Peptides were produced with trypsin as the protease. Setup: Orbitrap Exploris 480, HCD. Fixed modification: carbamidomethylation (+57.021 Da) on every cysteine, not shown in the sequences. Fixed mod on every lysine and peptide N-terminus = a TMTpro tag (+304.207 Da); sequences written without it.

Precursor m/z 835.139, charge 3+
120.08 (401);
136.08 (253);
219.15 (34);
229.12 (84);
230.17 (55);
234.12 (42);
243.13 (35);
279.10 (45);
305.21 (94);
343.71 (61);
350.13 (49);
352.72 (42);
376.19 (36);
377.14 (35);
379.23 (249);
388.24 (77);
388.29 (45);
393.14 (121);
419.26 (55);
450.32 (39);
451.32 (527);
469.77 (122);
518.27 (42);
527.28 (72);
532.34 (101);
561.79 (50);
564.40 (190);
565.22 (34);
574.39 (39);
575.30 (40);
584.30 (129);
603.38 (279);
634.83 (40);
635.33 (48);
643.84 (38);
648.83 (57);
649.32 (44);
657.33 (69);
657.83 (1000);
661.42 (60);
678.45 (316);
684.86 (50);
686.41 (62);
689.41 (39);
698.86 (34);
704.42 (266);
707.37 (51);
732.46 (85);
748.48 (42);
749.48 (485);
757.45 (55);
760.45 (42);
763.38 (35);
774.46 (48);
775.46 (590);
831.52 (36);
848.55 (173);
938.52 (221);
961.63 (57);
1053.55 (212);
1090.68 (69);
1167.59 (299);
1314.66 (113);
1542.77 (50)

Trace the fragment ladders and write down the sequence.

Precursor (3+) at m/z 835.139: neutral mass 2502.395 Da.

Starting from water plus a proton (19.018), the y series reads from the C-terminus:
y1 451.32: +432.30 = K(+304.21)
y2 564.40: +113.08 = L/I
y3 678.45: +114.05 = N
y4 749.48: +71.03 = A
y5 848.55: +99.07 = V
y6 961.63: +113.08 = L/I
y7 1090.68: +129.05 = E
Whole peptide (MH+) minus the last y ion: 1412.72 = a gap that this step does not resolve

b ladder (N-terminus first), start = proton (1.007):
b1 419.26: +418.25 = N with the terminal +304.21
b2 532.34: +113.08 = L/I
b3 603.38: +71.04 = A
b4 704.42: +101.04 = T
b5 775.46: +71.04 = A
b6 938.52: +163.06 = Y
b7 1053.55: +115.03 = D
b8 1167.59: +114.04 = N
b9 1314.66: +147.07 = F
b11 1542.77: +228.11 = a gap, perhaps D + L/I, or E + V, or M + P

Given the precursor mass, the b ion at 1314.66 and the y ion at 1090.68 break bonds that are 99.07 apart: V

Assigned peptide NLATAYDNFVELVANLK, theoretical mass 2502.398 Da. Caveat: nothing in these steps tells L from I.

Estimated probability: 99%
Peak assignments: 120.08 is immonium F | 136.08 is immonium Y | 229.12 is int(VE) | 243.13 is int(EL) | 279.10 is int(YD) | 305.21 is whole tag | 350.13 is int(AYD) | 376.19 is int(FVE) | 377.14 is int(DNF) | 393.14 is int(YDN) | 419.26 is b1 | 451.32 is y1 | 532.34 is b2 | 564.40 is y2 | 603.38 is b3 | 661.42 is y3-NH3 | 678.45 is y3 | 686.41 is b4-H2O | 704.42 is b4 | 732.46 is y4-NH3 | 749.48 is y4 | 757.45 is b5-H2O | 775.46 is b5 | 831.52 is y5-NH3 | 848.55 is y5 | 938.52 is b6 | 961.63 is y6 | 1053.55 is b7 | 1090.68 is y7 | 1167.59 is b8 | 1314.66 is b9 | 1542.77 is b11